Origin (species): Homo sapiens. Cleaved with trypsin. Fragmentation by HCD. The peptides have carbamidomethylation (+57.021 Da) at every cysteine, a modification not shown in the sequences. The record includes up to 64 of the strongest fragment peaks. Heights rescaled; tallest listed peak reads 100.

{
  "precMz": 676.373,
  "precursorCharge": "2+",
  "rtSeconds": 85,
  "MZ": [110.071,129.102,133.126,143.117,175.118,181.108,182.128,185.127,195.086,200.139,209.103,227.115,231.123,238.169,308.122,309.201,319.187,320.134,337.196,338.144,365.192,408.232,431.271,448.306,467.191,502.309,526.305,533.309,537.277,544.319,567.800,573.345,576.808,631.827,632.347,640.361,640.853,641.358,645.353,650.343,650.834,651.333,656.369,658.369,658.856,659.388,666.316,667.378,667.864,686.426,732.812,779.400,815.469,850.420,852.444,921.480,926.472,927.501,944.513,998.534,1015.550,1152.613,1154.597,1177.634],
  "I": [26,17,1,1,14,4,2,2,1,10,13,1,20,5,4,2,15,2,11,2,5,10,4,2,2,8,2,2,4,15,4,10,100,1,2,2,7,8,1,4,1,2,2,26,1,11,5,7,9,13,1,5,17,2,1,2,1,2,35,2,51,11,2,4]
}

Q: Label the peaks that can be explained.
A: y1 +R at 175.12 | y3 +QK at 431.27 | y4 +A at 502.31 | y5 +A at 573.35 | y6 +L at 686.43 | y7 +E at 815.47 | y8 +E at 944.51 | y9 +A at 1015.55 | y10 +H at 1152.61 | y10^2 at 576.81 | y11^2 +K at 640.85 | b2 +AK at 200.14 | b3 +H at 337.20 | b4 +A at 408.23 | b5 +E at 537.28 | b6 +E at 666.32 | b7 +L at 779.40 | b9 +AA at 921.48 | b11 +QK at 1177.63 | y8-NH3 at 927.50 | y9-NH3 at 998.53 | y10-H2O^2 at 567.80 | y11-NH3^2 at 632.35 | b2-H2O at 182.13 | b3-H2O at 319.19 | a3 at 309.20 | prec-H2O^2 at 667.38 | prec-NH3^2 at 667.86 | internal-HA-CO at 181.11 | internal-LA at 185.13 | internal-HA at 209.10 | internal-HAE-H2O at 320.13 | internal-HAE at 338.14 | Imm-H at 110.07 | y11^2 M+1 at 641.36

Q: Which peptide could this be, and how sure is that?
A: AKHAEELAAQKR
Chance of being right: 99%